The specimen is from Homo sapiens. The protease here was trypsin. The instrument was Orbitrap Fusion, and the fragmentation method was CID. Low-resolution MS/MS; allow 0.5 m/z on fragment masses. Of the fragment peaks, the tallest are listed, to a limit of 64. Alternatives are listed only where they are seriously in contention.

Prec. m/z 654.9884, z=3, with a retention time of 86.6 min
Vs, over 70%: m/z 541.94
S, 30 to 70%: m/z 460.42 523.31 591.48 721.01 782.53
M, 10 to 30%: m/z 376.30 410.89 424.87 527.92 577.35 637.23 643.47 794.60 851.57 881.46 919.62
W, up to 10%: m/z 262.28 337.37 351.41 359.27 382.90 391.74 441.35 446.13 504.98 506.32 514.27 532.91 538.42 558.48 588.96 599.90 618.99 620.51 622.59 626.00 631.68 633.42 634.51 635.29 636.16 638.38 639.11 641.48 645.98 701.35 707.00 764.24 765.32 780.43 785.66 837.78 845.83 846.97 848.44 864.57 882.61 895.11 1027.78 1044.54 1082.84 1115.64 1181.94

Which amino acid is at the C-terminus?
Arginine [R].

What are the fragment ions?
- b4^2, 351.41
- y3-17, 359.27
- y3, 376.30
- b5^2, 424.87
- y7^2, 441.35
- b6^2, 460.42
- y4-17, 506.32
- y4, 523.31
- b3, 538.42
- b7^2, 541.94
- y9^2, 558.48
- b8^2, 591.48
- y5-17, 637.23
- y5-17 M+1, 638.38
- b4, 701.35
- b10^2, 721.01
- y6, 782.53
- b11^2, 794.60
- b5, 848.44
- b12^2, 851.57
- y7, 881.46
- y7 M+1, 882.61
- b13^2, 895.11
- b6, 919.62
- y8, 1044.54
- b7, 1082.84
- y9, 1115.64

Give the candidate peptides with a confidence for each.
[TMT6plex]-HGNYFAYVQMFNSR
Confidence in the match: 0.99
Other candidates: -

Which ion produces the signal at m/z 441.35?
The signal at m/z 441.35 is annotated y7^2: the last 7 residues (VQMFNSR), charge 2+.

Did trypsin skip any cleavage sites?
The peptide contains none.